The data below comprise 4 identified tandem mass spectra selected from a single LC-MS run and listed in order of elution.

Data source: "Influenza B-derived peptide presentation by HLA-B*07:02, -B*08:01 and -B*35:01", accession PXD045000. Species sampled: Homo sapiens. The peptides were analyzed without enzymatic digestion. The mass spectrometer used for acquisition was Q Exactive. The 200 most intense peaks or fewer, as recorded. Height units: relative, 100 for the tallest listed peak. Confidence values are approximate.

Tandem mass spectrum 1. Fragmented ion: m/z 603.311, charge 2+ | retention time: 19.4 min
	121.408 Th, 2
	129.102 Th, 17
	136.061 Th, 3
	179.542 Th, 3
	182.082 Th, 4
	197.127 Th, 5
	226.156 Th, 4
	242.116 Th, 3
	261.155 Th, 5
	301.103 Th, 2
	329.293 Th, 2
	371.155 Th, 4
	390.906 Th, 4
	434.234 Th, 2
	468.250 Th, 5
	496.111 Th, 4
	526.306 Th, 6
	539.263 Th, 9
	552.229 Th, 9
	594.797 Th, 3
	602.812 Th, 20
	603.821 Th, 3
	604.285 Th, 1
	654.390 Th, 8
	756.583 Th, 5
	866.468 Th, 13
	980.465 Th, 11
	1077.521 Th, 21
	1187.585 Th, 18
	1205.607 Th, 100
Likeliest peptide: KPVNSKPDSAY
Confidence: very high, 99%
Could also be: nothing close
Explained intensity: 66%
Species: Homo sapiens
Peak annotations:
* 182.082 = y1
* 226.156 = b2
* 371.155 = internal-PDSA
* 468.250 = b9-H2O^2+
* 526.306 = b5
* 539.263 = y10^2+
* 552.229 = y5
* 594.797 = parent-NH3^2+
* 654.390 = b6
* 866.468 = b8
* 980.465 = y9
* 1077.521 = y10
* 1205.607 = parent

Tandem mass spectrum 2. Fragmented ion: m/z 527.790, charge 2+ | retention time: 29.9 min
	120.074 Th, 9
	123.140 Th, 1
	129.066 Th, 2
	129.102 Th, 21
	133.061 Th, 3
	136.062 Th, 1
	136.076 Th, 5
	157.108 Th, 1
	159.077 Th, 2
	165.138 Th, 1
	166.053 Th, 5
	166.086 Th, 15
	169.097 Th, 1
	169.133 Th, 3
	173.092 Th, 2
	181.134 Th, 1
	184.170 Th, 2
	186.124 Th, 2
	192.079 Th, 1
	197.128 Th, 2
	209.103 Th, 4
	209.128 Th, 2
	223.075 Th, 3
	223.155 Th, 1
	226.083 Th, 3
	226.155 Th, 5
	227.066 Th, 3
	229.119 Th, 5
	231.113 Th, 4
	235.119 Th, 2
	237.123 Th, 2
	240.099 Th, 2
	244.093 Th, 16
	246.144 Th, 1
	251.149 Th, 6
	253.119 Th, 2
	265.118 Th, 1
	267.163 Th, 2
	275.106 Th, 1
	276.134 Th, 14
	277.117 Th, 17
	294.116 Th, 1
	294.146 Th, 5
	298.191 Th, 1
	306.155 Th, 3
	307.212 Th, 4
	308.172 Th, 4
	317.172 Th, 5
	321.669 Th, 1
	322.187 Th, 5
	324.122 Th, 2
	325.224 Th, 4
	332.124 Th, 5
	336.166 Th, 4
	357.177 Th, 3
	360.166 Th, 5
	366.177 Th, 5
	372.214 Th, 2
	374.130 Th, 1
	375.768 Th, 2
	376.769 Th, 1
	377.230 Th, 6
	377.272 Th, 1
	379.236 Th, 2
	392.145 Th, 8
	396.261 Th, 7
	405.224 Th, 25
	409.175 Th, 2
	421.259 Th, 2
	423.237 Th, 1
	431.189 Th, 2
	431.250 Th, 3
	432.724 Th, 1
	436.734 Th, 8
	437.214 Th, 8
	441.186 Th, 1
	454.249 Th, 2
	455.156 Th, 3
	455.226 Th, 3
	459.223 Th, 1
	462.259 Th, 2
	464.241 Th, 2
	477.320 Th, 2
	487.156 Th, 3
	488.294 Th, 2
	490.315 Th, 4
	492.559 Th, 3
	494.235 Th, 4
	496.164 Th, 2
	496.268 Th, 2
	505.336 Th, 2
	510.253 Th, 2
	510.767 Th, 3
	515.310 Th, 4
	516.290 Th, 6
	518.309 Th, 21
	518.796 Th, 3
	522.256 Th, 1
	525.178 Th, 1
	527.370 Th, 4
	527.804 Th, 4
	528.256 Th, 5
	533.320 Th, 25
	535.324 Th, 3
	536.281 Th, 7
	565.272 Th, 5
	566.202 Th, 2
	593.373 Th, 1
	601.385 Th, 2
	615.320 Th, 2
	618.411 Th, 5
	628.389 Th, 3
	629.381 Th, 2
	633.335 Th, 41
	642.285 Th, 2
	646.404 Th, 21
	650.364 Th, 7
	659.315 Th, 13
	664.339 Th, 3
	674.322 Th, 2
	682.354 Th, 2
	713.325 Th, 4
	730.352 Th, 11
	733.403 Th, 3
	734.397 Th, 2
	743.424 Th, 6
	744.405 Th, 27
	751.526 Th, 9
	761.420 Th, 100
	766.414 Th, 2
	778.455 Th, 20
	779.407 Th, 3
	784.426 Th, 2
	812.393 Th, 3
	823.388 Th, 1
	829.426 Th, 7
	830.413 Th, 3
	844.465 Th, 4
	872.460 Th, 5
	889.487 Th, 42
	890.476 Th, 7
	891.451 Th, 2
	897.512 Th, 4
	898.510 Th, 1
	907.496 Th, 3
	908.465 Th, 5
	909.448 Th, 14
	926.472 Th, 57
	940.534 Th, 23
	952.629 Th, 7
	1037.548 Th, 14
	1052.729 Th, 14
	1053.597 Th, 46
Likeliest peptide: KPVAHIDQF
Confidence: very high, 99%
Could also be: nothing close
Explained intensity: 51%
Species: Homo sapiens
Peak annotations:
* 166.086 = y1
* 169.133 = internal-PV-CO
* 197.128 = internal-PV
* 209.103 = internal-AH
* 209.128 = b2-NH3
* 223.155 = internal-HI-CO
* 226.155 = b2
* 229.119 = internal-ID
* 244.093 = internal-DQ
* 251.149 = internal-HI
* 267.163 = b5^2+
* 276.134 = y2-H2O
* 277.117 = y2-NH3
* 294.146 = y2
* 307.212 = b3-H2O
* 308.172 = internal-VAH
* 322.187 = internal-AHI
* 325.224 = b3
* 357.177 = internal-IDQ
* 366.177 = internal-HID
* 372.214 = b7-H2O^2+
* 379.236 = b4-NH3
* 392.145 = y3-NH3
* 396.261 = b4
* 405.224 = internal-PVAH
* 409.175 = y3
* 421.259 = internal-VAHI
* 436.734 = b8-NH3^2+
* 437.214 = internal-AHID
* 455.226 = y8-NH3^2+
* 494.235 = internal-HIDQ
* 515.310 = b5-H2O
* 516.290 = b5-NH3
* 518.309 = internal-PVAHI
* 522.256 = y4
* 533.320 = b5
* 618.411 = a6
* 628.389 = b6-H2O
* 629.381 = b6-NH3
* 633.335 = internal-PVAHID
* 642.285 = y5-NH3
* 646.404 = b6
* 659.315 = y5
* 713.325 = y6-NH3
* 730.352 = y6
* 743.424 = b7-H2O
* 744.405 = b7-NH3
* 812.393 = y7-NH3
* 829.426 = y7
* 872.460 = b8-NH3
* 889.487 = b8
* 908.465 = y8-H2O
* 909.448 = y8-NH3
* 926.472 = y8

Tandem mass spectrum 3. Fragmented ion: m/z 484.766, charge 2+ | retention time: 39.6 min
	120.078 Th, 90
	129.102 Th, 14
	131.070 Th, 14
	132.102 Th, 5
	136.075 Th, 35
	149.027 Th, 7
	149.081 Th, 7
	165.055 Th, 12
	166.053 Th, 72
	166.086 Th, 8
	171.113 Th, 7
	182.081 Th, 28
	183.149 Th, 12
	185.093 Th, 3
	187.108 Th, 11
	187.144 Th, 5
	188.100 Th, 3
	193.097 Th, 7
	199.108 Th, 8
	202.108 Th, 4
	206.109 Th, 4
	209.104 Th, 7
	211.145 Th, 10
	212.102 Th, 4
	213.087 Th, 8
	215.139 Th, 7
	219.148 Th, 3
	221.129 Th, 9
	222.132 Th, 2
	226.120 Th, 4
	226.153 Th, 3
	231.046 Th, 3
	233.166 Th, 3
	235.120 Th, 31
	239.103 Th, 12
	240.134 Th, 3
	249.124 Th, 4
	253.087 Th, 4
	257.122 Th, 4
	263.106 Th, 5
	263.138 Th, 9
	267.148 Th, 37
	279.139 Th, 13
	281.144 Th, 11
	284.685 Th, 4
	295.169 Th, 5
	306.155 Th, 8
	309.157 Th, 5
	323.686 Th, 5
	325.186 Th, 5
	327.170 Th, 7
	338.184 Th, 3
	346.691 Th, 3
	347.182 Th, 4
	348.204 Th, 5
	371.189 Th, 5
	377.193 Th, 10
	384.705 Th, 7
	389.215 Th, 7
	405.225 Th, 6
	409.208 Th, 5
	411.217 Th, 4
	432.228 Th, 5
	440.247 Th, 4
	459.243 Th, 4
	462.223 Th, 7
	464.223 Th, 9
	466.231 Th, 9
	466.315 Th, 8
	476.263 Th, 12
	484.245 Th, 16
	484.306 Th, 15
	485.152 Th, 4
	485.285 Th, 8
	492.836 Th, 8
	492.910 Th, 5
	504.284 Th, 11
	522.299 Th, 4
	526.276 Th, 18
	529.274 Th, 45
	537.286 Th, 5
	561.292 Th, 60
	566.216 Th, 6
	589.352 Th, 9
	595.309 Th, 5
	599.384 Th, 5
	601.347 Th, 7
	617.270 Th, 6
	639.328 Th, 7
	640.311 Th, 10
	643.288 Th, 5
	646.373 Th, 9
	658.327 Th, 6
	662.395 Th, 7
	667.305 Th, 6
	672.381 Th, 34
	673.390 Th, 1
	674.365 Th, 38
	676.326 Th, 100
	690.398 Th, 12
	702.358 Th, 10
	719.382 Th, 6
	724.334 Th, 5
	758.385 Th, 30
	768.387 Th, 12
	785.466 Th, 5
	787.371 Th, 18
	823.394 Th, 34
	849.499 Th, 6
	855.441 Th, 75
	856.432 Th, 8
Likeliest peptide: LPTQPHLY
Confidence: very high, 99%
Could also be: nothing close
Explained intensity: 24%
Species: Homo sapiens
Peak annotations:
* 136.075 = imm Y
* 182.081 = y1
* 183.149 = a2
* 211.145 = b2
* 295.169 = y2
* 348.204 = internal-PHL
* 371.189 = y6-NH3^2+
* 432.228 = y3
* 440.247 = b4
* 464.223 = internal-TQPH
* 476.263 = internal-QPHL
* 529.274 = y4
* 640.311 = y5-NH3
* 646.373 = a6
* 674.365 = b6
* 758.385 = y6
* 855.441 = y7

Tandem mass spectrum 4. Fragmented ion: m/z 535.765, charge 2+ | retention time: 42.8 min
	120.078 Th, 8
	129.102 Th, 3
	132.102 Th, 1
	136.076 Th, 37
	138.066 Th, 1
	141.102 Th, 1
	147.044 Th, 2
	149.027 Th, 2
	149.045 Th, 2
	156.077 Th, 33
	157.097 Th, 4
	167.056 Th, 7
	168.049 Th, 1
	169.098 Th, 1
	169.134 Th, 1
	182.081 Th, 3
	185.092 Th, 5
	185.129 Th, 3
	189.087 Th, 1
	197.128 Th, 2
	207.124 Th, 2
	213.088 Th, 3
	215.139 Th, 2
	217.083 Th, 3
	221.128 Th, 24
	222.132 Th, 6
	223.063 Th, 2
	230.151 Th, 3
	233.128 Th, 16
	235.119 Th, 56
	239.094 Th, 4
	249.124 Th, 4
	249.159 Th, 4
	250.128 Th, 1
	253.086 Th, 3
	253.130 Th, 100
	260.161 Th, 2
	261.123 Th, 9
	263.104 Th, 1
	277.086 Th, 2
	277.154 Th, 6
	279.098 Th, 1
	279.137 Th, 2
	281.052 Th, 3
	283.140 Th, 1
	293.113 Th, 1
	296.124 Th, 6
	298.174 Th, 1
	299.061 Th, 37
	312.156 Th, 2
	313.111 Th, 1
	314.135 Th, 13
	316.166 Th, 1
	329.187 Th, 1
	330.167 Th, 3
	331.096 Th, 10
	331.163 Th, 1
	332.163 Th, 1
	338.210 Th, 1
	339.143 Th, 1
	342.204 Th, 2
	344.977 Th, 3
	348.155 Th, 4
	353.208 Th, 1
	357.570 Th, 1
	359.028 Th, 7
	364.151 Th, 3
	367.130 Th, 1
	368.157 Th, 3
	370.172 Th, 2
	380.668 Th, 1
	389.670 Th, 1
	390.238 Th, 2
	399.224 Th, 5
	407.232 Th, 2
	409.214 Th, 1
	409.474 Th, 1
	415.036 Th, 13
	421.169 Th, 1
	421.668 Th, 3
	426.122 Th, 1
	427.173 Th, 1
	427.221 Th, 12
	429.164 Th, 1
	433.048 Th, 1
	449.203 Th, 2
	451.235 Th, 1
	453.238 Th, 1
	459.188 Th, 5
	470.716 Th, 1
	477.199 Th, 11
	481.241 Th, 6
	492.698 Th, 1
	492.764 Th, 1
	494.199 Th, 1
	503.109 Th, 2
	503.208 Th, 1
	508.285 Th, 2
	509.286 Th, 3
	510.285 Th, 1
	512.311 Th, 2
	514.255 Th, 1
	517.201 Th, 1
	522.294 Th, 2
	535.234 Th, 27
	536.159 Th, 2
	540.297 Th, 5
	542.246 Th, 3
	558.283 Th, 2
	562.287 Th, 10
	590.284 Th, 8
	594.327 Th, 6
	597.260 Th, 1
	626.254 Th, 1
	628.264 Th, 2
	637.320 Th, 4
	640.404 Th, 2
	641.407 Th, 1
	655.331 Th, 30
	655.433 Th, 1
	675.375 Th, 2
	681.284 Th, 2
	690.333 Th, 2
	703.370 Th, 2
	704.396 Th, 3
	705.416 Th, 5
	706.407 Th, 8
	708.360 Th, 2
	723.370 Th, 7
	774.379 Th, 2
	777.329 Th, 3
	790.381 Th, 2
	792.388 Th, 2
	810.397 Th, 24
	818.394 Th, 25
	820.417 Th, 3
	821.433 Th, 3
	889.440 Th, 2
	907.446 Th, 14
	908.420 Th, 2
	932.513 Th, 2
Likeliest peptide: YPSEILDPH
Confidence: very high, 99%
Could also be: nothing close
Explained intensity: 59%
Species: Homo sapiens
Peak annotations:
* 136.076 = imm Y
* 138.066 = y1-H2O
* 156.077 = y1
* 157.097 = internal-PS-CO
* 185.092 = internal-PS
* 189.087 = internal-SE-CO
* 213.088 = internal-DP
* 217.083 = internal-SE
* 233.128 = a2
* 235.119 = y2-H2O
* 253.130 = y2
* 261.123 = b2
* 296.124 = internal-PSE-H2O
* 312.156 = internal-SEI-H2O
* 314.135 = internal-PSE
* 330.167 = internal-SEI
* 342.204 = internal-ILD
* 348.155 = b3
* 368.157 = y3
* 427.221 = internal-PSEI
* 449.203 = a4
* 459.188 = b4-H2O
* 477.199 = b4
* 481.241 = y4
* 562.287 = a5
* 590.284 = b5
* 594.327 = y5
* 655.331 = internal-PSEILD
* 675.375 = a6
* 703.370 = b6
* 723.370 = y6
* 792.388 = y7-H2O
* 810.397 = y7
* 818.394 = b7
* 889.440 = y8-H2O
* 907.446 = y8